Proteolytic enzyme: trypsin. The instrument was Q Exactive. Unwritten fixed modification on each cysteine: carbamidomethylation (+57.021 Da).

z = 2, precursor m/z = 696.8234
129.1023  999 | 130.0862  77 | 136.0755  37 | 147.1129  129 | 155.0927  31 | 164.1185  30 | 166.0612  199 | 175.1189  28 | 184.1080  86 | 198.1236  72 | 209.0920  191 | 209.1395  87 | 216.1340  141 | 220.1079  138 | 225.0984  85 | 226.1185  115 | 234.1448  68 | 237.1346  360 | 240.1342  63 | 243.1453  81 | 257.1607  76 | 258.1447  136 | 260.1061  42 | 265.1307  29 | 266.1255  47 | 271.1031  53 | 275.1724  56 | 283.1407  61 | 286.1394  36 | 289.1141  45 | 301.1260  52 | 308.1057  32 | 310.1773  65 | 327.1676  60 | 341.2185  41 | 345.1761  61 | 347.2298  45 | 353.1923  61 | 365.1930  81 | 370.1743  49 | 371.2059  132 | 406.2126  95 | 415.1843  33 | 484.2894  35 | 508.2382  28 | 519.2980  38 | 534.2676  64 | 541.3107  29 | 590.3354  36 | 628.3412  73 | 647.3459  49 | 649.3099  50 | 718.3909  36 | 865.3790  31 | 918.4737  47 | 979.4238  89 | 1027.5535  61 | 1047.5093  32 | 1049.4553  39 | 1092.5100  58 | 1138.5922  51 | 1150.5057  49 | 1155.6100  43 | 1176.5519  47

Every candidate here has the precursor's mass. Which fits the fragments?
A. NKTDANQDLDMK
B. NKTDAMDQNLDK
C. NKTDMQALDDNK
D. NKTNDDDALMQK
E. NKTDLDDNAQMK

D

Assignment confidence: 0.99
Marked peaks: 129.10: y1-H2O | 130.09: y1-NH3 | 147.11: y1 | 226.12: b2-NH3 | 243.15: b2 | 257.16: y2-H2O | 258.14: y2-NH3 | 275.17: y2 | 327.17: b3-NH3 | 406.21: y3 | 519.30: y4 | 590.34: y5 | 1049.46: y9 | 1150.51: y10
Probable second peptide in the scan: VHQTNAISGHSLK/2 at m/z 696.37, with 237.13: b2 | 347.23: y3 | 365.19: b3 | 484.29: y4 | 541.31: y5 | 628.34: y6 | 1027.55: y10 | 1155.61: y11